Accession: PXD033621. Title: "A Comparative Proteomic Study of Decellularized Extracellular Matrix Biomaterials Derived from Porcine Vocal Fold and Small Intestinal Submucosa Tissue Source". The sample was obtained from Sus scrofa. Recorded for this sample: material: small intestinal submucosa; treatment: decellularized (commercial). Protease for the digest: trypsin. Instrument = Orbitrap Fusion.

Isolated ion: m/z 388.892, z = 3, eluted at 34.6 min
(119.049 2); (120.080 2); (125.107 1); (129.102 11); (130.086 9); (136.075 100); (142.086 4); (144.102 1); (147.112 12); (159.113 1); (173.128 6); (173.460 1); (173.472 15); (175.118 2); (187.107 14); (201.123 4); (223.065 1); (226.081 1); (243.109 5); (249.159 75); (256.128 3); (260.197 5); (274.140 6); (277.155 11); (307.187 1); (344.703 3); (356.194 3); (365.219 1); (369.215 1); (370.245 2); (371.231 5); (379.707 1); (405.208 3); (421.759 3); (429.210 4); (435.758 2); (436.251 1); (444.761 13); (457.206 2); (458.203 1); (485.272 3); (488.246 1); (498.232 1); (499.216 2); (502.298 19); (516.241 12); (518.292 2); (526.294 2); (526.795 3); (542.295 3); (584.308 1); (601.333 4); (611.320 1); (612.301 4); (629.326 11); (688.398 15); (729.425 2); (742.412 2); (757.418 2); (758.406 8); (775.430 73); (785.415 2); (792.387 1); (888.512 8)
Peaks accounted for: {"147.112": "y1 +K", "260.197": "y2 +L", "502.298": "y4 +NQ", "688.398": "y5 +K[Carboxymethyl]", "344.703": "y5^2+", "775.430": "y6 +S", "888.512": "y7 +L", "444.761": "y7^2+", "526.294": "y8^2+ +Y", "277.155": "b2 +LY", "129.102": "y1-18", "130.086": "y1-17", "370.245": "y3-18", "371.231": "y3-17", "485.272": "y4-17", "757.418": "y6-18", "758.406": "y6-17", "379.707": "y6-17^2+", "435.758": "y7-18^2+", "436.251": "y7-17^2+", "249.159": "a2", "173.128": "int LS-28", "201.123": "int LS", "243.109": "int NQ", "256.128": "int SK[Carboxymethyl]-18", "274.140": "int SK[Carboxymethyl]", "356.194": "int NQL", "429.210": "int K[Carboxymethyl]NQ", "516.241": "int SK[Carboxymethyl]NQ", "542.295": "int K[Carboxymethyl]NQL", "136.075": "immonium Y"}
Interpretation: LYLSK[Carboxymethyl]NQLK (likely, 75%) or anything else (long shot, 25%)
Neutral mass: 1163.654 Da